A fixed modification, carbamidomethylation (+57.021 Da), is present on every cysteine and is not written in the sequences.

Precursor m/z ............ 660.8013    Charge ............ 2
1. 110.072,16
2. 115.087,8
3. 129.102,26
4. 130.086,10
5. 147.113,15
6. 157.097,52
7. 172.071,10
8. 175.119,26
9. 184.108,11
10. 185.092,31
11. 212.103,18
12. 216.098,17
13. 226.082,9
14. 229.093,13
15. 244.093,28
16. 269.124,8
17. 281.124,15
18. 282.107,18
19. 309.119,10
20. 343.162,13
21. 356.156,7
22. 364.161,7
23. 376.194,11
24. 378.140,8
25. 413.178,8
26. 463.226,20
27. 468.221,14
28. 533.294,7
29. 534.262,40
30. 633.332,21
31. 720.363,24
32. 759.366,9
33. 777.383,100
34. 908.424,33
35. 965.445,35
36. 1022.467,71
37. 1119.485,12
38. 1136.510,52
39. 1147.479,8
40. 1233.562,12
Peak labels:
- y1 +R, 175.12
- y4 +SGG, 376.19
- y5 +S, 463.23
- y6 +A, 534.26
- y7 +V, 633.33
- y8 +S, 720.36
- y9 +G, 777.38
- y10 +M, 908.42
- y11 +G, 965.45
- y12 +G, 1022.47
- y13 +N, 1136.51
- y14 +P, 1233.56
- b2 +SP, 185.09
- b4 +NG, 356.16
- b5 +G, 413.18
- y13-NH3, 1119.49
- b3-H2O, 281.12
- b3-NH3, 282.11
- a2, 157.10
- NG internal, 172.07
- PN-CO internal, 184.11
- PN internal, 212.10
- NGG internal, 229.09
- PNG internal, 269.12
Hits:
- SPNGGMGSVASSGGR [0.99]
Formula: C50H85N19O21S; Calculated mass: 1319.5888 Da; Error: -0.6 ppm; Share of listed intensity explained: 76%; Bonds covered: 12 of 14; Residues whose order the peaks leave open: S12-G14

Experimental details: The study's record names Spodoptera frugiperda and Trichoplusia ni. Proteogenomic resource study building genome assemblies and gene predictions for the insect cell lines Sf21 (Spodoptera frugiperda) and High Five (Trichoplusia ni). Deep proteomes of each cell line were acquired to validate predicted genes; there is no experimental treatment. Recorded for this sample: strain: Sf21; material: cells; extract: tryptic peptides, high pH reversed-phase prefractionated; method: MaxQuant Andromeda peak list, HCD FTMS. Peptides were generated by digestion with trypsin. These are deconvoluted peaks, so an ion of higher charge, the precursor included, can appear at its 1+ m/z.